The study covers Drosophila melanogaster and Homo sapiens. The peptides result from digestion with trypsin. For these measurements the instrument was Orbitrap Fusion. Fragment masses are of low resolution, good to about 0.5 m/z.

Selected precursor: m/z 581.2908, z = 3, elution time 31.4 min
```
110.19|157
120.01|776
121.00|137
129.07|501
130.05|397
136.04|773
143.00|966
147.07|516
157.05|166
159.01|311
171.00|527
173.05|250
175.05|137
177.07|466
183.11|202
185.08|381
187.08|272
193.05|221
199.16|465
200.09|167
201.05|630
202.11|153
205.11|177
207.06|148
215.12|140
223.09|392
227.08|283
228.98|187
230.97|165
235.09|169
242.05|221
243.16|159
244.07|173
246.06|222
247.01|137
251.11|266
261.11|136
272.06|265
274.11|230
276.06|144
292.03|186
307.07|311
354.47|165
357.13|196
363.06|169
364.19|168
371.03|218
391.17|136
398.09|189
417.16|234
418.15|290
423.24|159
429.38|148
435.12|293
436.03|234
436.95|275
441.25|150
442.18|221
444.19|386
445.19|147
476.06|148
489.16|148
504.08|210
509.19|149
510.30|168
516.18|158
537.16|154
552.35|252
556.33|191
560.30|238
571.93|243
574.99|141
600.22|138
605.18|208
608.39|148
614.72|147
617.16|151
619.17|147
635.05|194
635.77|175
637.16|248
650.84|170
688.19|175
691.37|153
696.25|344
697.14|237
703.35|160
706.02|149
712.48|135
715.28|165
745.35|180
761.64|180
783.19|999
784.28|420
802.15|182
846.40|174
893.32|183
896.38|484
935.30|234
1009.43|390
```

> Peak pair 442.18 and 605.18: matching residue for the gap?
Peak-to-peak difference 163.00; matches tyrosine (Y), residue mass 163.06.

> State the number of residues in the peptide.
A total of 15 residues.

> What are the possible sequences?
GLAEAYQLLSNFQC(cam)K (confidence 99%)

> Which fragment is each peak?
120.01 (imm F) | 129.07 (y1-H2O) | 136.04 (imm Y) | 143.00 (a2) | 147.07 (y1) | 171.00 (b2) | 242.05 (b3) | 307.07 (y2) | 371.03 (b4) | 417.16 (y3-H2O) | 418.15 (y3-NH3) | 435.12 (y3) | 442.18 (b5) | 605.18 (b6) | 650.84 (y10^2) | 696.25 (y5) | 715.28 (b7-H2O) | 783.19 (y6) | 784.28 (y6 M+1) | 846.40 (b8) | 896.38 (y7) | 1009.43 (y8)

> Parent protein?
Cell division cycle protein 27 homolog (Cdc27, Q9VS37, Drosophila melanogaster), residues 545 to 559.